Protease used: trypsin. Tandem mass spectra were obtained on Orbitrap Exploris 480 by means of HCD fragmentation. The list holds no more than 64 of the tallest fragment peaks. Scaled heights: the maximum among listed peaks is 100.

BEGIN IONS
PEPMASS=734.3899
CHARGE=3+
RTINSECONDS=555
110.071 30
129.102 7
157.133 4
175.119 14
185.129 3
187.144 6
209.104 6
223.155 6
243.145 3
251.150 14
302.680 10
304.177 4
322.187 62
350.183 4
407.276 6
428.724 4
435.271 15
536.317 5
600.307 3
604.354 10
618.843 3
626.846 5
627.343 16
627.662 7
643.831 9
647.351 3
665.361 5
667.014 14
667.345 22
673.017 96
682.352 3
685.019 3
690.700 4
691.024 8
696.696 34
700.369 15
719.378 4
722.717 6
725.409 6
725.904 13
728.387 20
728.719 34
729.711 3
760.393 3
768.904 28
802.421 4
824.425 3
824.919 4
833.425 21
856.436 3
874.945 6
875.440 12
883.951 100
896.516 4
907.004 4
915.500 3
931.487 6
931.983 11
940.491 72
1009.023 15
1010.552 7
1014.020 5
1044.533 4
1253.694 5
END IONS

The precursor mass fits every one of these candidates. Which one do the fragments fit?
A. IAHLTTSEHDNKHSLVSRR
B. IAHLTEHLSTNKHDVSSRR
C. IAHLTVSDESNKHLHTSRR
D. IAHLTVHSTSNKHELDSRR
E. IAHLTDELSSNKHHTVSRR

B. b and y ions matched: 11 for A, 22 for B, 11 for C, 11 for D and 11 for E.

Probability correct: 99%
Assignments: {"110.071": "imm(H)", "157.133": "a2", "175.119": "y1", "185.129": "b2", "209.104": "int. AH", "223.155": "int. HL-CO", "243.145": "int. NK", "251.150": "int. HL", "302.680": "y5++", "304.177": "b3-H2O", "322.187": "b3", "407.276": "a4", "428.724": "y7++", "435.271": "b4", "536.317": "b5", "604.354": "y5", "643.831": "y11++", "647.351": "b6-H2O", "665.361": "b6", "673.017": "y17+++", "696.696": "y18+++", "700.369": "y12++", "719.378": "y6", "728.387": "precursor-H2O+++", "728.719": "precursor-NH3+++", "760.393": "y13-NH3++", "768.904": "y13++", "802.421": "b7", "824.425": "y14-H2O++", "824.919": "y14-NH3++", "833.425": "y14++", "856.436": "y7", "874.945": "y15-H2O++", "875.440": "y15-NH3++", "883.951": "y15++", "915.500": "b8", "931.487": "y16-H2O++", "931.983": "y16-NH3++", "940.491": "y16++", "1009.023": "y17++", "1014.020": "b18++", "1044.533": "y18++"}